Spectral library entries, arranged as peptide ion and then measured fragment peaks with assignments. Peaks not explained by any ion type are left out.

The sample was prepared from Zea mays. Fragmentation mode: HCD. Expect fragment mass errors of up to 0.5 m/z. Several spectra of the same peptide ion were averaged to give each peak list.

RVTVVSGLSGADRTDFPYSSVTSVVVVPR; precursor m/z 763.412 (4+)
	831.7  1.000 "b16++"
	758.1  0.561 "b15++"
	1039.8  0.429 "b20-H2O++ or y19-NH3++"
	569.5  0.402 "y5+"
	856.6  0.365 "y8+"
	1048.8  0.239 "b20++"
	470.4  0.232 "y4+"
	961.8  0.225 "b18++"
	755.6  0.205 "y7+"
	857.6  0.163 "y8+ isotope"
	1183.4  0.155 "b23-H2O++"
	1005.3  0.143 "b19++"
	668.6  0.140 "y6+"
	570.5  0.119 "y5+ isotope"
	996.3  0.101 "b19-H2O++"
	371.3  0.099 "y3+"
	272.2  0.096 "y2+"
	1098.3  0.095 "b21++"
	699.5  0.071 "b7+"
	756.6  0.070 "y7+ isotope"
	255.2  0.063 "y2-NH3+"
	471.4  0.053 "y4+ isotope"
	669.5  0.051 "y6+ isotope"
	175.2  0.050 "y1+"
	812.6  0.048 "b8+"
	136.1  0.045 "imm Y"
	1042.7  0.044 "y10+"
	1129.8  0.039 "y11+"
	955.7  0.038 "y9+"
	1142.7  0.033 "b12+"
	1192.4  0.030 "b23++"
	813.6  0.029 "b8+ isotope"
Probability correct: 0.99

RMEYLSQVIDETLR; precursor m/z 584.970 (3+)
	746.5  1.000 "y6+"
	633.4  0.856 "y5+"
	580.4  0.631 "b4+"
	908.5  0.631 "b7+"
	693.5  0.416 "b5+"
	518.4  0.401 "y4+"
	845.6  0.370 "y7+"
	762.5  0.265 "b6-H2O+"
	1007.6  0.227 "b8+"
	417.2  0.208 "b3+"
	747.5  0.201 "y6+ isotope"
	780.5  0.193 "b6+"
	909.5  0.177 "b7+ isotope"
	175.2  0.171 "y1+"
	634.4  0.151 "y5+ isotope"
	665.5  0.146 "a5+"
	389.3  0.134 "y3+"
	694.4  0.119 "b5+ isotope"
	581.4  0.108 "b4+ isotope"
	519.3  0.103 "y4+ isotope"
	846.5  0.100 "y7+ isotope"
	288.2  0.089 "b2+ or y2+"
	616.4  0.079 "y5-NH3+"
	973.5  0.078 "y8+"
	390.8  0.078 "b6++"
	478.4  0.068 "y8-H2O++"
	1060.7  0.065 "y9+"
	347.2  0.062 "b5++"
	1008.5  0.061 "b8+ isotope"
	372.3  0.057 "y3-NH3+"
	956.6  0.057 "y8-NH3+"
	890.6  0.056 "b7-H2O+"
	752.5  0.054 "a6+"
Probability correct: 0.99

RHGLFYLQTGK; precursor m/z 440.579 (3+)
	136.0  1.000 "imm Y"
	464.3  0.720 "b4+"
	611.4  0.490 "b5+"
	305.2  0.423 "y3+"
	351.2  0.417 "b3+"
	147.3  0.404 "y1+"
	416.3  0.385 "y4-NH3+"
	546.4  0.338 "y5+"
	709.5  0.252 "y6+"
	774.5  0.204 "b6+"
	415.3  0.192 "y4-H2O+"
	204.2  0.190 "y2+"
	433.3  0.165 "y4+"
	232.9  0.141 "b4++"
	465.3  0.133 "b4+ isotope"
	612.4  0.110 "b5+ isotope"
	547.5  0.085 "y5+ isotope"
	710.6  0.078 "y6+ isotope"
	287.2  0.077 "y3-H2O+"
	176.1  0.074 "b3++"
	856.6  0.067 "y7+"
	352.2  0.060 "b3+ isotope"
	417.3  0.052 "y4-NH3+ isotope"
Probability correct: 0.99